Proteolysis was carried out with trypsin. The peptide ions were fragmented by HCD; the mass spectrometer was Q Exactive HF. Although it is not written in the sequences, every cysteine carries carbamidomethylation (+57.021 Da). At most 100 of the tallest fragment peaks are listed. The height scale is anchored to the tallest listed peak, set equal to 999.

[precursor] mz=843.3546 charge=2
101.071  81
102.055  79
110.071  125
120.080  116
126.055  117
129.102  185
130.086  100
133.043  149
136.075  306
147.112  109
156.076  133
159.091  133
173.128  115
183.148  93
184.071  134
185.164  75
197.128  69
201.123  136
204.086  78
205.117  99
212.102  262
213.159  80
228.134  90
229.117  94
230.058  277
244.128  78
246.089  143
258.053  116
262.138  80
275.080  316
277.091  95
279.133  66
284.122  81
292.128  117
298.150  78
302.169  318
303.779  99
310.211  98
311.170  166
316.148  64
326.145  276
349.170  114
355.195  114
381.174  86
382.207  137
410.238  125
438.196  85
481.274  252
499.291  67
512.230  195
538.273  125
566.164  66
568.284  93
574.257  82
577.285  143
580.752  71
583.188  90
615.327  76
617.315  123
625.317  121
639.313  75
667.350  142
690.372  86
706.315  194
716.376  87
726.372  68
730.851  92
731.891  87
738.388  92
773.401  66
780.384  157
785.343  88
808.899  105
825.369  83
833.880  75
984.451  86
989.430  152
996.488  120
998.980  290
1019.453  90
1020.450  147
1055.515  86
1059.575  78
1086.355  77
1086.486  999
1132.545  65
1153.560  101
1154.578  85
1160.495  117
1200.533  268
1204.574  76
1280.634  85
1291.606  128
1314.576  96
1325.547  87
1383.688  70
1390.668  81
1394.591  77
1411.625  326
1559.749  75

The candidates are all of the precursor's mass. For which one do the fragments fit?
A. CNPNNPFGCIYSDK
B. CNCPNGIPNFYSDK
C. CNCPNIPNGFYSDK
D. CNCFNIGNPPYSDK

It's A: CNPNNPFGCIYSDK.

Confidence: 0.99
Peak labels:
y_1: 147.112
y_2: 262.138
y_3: 349.170
y_4: 512.230
y_5: 625.317
y_6: 785.343
y_8: 989.430
y_9: 1086.486
y_10: 1200.533
y_11: 1314.576
y_12: 1411.625
y_12^2: 706.315
b_2: 275.080
y_1-H2O: 129.102
y_1-NH3: 130.086
y_2-H2O: 244.128
y_12-NH3: 1394.591
b_2-NH3: 258.053
b_5-NH3: 583.188
a_1: 133.043
int. NPN: 326.145
Imm-F: 120.080
Imm-Y: 136.075